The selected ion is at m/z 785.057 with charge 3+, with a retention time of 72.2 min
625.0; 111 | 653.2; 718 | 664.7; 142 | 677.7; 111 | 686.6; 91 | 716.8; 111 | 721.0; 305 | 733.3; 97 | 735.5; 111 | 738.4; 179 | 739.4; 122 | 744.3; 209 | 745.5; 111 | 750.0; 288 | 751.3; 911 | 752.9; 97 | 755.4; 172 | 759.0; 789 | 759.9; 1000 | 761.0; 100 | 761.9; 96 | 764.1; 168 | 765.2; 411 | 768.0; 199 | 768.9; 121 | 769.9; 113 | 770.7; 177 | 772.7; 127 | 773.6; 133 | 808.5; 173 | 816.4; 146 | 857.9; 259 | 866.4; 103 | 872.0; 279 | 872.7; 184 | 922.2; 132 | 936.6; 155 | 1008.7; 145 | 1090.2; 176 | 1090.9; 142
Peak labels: 738.4 y6, 866.4 y7, 625.0 y11^2, 733.3 b5, 744.3 b13^2, 808.5 b14^2, 1008.7 b18^2, 1090.2 b19^2
Proposed peptide: [Carbamidomethyl]-LHFFMPGFAPLTAQGSQQYR, doubtful, 35%
Precursor neutral mass: 2352.149 Da

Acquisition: Digested with trypsin. Note that fragmentation was by CID. Expect fragment mass errors of up to 0.5 m/z.